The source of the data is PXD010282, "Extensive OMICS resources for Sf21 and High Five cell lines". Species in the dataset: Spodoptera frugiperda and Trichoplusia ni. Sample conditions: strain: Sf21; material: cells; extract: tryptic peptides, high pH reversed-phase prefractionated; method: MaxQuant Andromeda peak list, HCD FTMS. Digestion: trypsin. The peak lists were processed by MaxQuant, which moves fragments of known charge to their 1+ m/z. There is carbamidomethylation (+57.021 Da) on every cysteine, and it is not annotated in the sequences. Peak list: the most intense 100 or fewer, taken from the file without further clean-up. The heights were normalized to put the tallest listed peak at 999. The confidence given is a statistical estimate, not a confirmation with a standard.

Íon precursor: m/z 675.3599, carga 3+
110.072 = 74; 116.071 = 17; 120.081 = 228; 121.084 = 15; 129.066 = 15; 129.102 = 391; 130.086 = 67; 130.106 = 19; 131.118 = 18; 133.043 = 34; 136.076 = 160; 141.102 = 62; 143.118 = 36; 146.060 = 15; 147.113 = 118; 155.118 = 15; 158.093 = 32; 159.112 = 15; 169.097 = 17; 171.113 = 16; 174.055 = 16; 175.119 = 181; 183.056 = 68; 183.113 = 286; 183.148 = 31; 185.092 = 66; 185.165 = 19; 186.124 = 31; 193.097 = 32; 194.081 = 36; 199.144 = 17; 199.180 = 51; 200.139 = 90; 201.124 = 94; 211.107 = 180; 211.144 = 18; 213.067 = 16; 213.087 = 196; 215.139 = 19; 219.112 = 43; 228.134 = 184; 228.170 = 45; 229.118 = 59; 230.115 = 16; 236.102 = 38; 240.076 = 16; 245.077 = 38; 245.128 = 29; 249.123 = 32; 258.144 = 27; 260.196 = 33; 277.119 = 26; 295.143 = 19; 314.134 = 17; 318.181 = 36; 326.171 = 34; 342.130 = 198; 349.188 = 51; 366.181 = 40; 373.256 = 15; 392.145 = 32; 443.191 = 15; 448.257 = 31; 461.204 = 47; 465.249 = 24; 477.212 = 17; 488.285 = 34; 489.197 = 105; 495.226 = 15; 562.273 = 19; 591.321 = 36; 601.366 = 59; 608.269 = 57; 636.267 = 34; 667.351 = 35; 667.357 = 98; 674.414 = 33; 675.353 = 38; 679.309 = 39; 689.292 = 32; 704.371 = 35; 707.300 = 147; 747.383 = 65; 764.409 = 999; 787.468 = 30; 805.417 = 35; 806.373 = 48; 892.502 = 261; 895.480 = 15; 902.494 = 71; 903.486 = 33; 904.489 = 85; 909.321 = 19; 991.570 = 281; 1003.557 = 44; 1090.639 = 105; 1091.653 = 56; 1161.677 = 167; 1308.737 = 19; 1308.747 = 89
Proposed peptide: LNPDEFFAVVKPPFFTR
Certainty: secure
Calculated monoisotopic mass: 2023.0567 Da | Matched intensity: 58% | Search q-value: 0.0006 | Observed mass: 2023.058 Da | Residues whose order the peaks leave open: L1-N2, P3-F6, P13-T16
Assignments: 120.08 F immonium, 121.08 F immonium isotope, 143.12 internal AV-CO, 158.09 y1-NH3, 171.11 internal AV, 175.12 y1, 185.09 internal PD-CO, 199.14 internal VV, 200.14 a2, 211.11 b2-NH3, 213.09 internal PD, 219.11 internal FA, 228.13 b2, 228.17 internal VK, 245.08 internal DE, 245.13 internal PF, 249.12 internal FT, 277.12 internal EF, 295.14 internal FF, 318.18 internal FAV, 342.13 internal PDE, 366.18 internal FFA, 392.15 internal DEF, 465.25 internal FFAV, 489.20 internal PDEF, 495.23 internal EFFA, 636.27 internal PDEFF, 667.36 y5, 707.30 internal PDEFFA, 747.38 y6-NH3, 764.41 y6, 892.50 y7, 991.57 y8, 1090.64 y9, 1161.68 y10, 1308.75 y11